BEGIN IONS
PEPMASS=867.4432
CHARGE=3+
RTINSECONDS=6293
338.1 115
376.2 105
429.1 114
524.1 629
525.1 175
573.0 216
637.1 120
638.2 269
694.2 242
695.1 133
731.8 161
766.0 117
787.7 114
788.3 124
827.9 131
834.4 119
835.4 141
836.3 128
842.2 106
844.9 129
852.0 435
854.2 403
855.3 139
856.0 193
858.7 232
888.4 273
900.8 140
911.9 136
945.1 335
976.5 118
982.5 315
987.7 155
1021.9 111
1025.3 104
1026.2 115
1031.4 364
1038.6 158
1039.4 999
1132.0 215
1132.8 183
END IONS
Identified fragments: 338.1 y2+ +YR; 524.1 y3+ +W; 637.1 y4+ +I; 694.2 y5+ +G; 1026.2 y8+ +NSM; 429.1 b2+ +(tmt)-QA; 731.8 b11++; 788.3 b12++ +L; 844.9 b13++ +N; 888.4 b14++ +S; 982.5 b16++ +MG; 1039.4 b17++ +I; 1132.0 b18++ +W; 945.1 b15-H2O++; 525.1 y3+ isotope; 695.1 y5+ isotope
What it could be: {"(tmt)-QAPPQYTFIGELNSMGIWYR": "fairly high"}
Modified residues: a TMT 6/10/11-plex tag on the N-terminus
Molecular formula: C118[13C]4H179N28[15N]O32S
Theoretical neutral mass: 2599.3096 Da
Explained intensity: 49%
Backbone bonds with an ion: 9 of 19
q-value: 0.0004
Protein match: Multivesicular body subunit 12B (Mvb12b, Q6KAU4)
Residues: 169-188
Organism: Mus musculus
Residues whose order the peaks leave open: Q1-A2, P3-E11, Y19-R20

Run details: The sample under study is from Mus musculus. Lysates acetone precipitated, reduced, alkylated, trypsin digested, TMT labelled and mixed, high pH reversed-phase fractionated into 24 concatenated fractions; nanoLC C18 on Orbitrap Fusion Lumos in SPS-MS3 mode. For digestion, trypsin was used. Fragmented using CID. Fragment masses are of low resolution, good to about 0.5 m/z.